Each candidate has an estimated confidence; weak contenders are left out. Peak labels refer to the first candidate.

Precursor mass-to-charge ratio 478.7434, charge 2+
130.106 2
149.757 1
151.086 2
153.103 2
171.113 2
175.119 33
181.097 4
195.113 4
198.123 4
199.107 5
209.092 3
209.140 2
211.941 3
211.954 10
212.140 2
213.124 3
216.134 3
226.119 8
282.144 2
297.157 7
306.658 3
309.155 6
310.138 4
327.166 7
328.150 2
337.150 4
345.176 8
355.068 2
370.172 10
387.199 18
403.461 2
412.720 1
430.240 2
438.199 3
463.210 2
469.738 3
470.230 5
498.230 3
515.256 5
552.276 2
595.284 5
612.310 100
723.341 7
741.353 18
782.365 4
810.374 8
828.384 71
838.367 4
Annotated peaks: 175.119 [y1], 387.199 [y3], 515.256 [y4], 612.310 [y5], 306.658 [y5^2], 741.353 [y6], 828.384 [y7], 216.134 [b2], 345.176 [b3], 782.365 [b7], 370.172 [y3-17], 498.230 [y4-17], 595.284 [y5-17], 723.341 [y6-18], 810.374 [y7-18], 198.123 [b2-18], 199.107 [b2-17], 327.166 [b3-18], 328.150 [b3-17], 552.276 [b5-18], 469.738 [precursor-18^2], 470.230 [precursor-17^2], 226.119 [int PQ], 438.199 [int PQPD]
First choice: KSEPQPDR (0.99)
Modifications: none | Intensity explained: 81% | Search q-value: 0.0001 | Protein: Proliferation marker protein Ki-67 (Mki67, E9PVX6) | Location: 249-256 | Stretches of unproven order: P6-D7

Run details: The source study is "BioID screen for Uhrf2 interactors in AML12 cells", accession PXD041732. Species: Mus musculus. The sample: strain: AML12; material: hepatocyte cell line cells; genotype: doxycycline-inducible Uhrf2-BioID; treatment: doxycycline + MG-132; dose: doxycycline 10 ug/ml, MG-132 5 uM; medium: DMEM, 10% FBS, 1% penicillin/streptomycin, 50 uM biotin; extract: streptavidin pull-down of biotinylated proteins. enzyme=trypsin. The mass spectrometer was Q Exactive HF.